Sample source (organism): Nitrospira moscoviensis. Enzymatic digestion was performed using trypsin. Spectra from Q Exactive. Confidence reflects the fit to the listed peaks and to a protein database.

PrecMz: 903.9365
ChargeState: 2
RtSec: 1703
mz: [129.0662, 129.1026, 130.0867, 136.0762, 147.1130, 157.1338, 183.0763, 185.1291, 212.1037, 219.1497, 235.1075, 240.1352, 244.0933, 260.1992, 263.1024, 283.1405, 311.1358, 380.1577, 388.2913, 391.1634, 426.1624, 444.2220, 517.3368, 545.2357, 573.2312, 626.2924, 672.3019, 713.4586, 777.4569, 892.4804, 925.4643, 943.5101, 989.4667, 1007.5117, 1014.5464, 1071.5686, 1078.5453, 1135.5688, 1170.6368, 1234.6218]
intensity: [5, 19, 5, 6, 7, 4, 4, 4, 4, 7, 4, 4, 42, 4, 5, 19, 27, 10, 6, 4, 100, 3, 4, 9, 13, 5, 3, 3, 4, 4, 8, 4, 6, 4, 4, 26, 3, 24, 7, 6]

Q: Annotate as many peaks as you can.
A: 147.1130 (y1), 260.1992 (y2), 388.2913 (y3), 517.3368 (y4), 777.4569 (y6), 892.4804 (y7), 1007.5117 (y8), 1078.5453 (y9), 1135.5688 (y10), 1234.6218 (y11), 183.0763 (b2), 311.1358 (b4), 426.1624 (b5), 573.2312 (b6), 672.3019 (b7), 129.1026 (y1-H2O), 130.0867 (y1-NH3), 713.4586 (y6-CH4SO), 943.5101 (y8-CH4SO), 1014.5464 (y9-CH4SO), 1071.5686 (y10-CH4SO), 1170.6368 (y11-CH4SO), 212.1037 (a3), 283.1405 (a4), 545.2357 (a6), 129.0662 (internal AG), 235.1075 (internal DF-CO), 244.0933 (internal GAD), 263.1024 (internal DF), 391.1634 (internal GADF)

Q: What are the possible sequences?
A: (pyro)-QAGADFVGADDLM(ox)EKIK
Certainty: confident

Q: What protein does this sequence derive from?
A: Large ribosomal subunit protein uL1 (rplA, A0A0K2G9K8), residues 85 to 101.

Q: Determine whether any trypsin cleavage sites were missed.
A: 1 missed: after K15.

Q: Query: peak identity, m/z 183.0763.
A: That's b2 at m/z 183.0763, in other words the first 2 residues (QA), charge 1+.